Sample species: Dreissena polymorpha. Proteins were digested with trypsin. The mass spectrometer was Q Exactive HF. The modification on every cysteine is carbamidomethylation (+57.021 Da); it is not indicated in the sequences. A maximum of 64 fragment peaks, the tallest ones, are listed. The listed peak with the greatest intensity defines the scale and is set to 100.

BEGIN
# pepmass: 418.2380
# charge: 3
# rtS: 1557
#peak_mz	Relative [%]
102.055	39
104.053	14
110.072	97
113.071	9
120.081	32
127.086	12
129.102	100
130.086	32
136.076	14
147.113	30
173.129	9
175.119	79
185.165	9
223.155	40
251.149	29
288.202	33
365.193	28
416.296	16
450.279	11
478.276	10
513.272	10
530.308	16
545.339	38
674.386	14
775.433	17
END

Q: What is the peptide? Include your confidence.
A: HIGGLTEEKLR
Assignment confidence: very high, 99%

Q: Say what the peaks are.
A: {"102.055": "immonium E", "110.072": "immonium H", "175.119": "y1+", "223.155": "a2+", "251.149": "b2+", "288.202": "y2+", "365.193": "b4+", "416.296": "y3+", "450.279": "a5+", "478.276": "b5+", "545.339": "y4+", "674.386": "y5+", "775.433": "y6+"}

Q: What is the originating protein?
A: 2'-phosphotransferase (DPMN_174376, A0A9D4III6), residues 34 to 44 (not unique: other genes encoding it, 1).

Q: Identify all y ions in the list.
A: y1, y2, y3, y4, y5 and y6.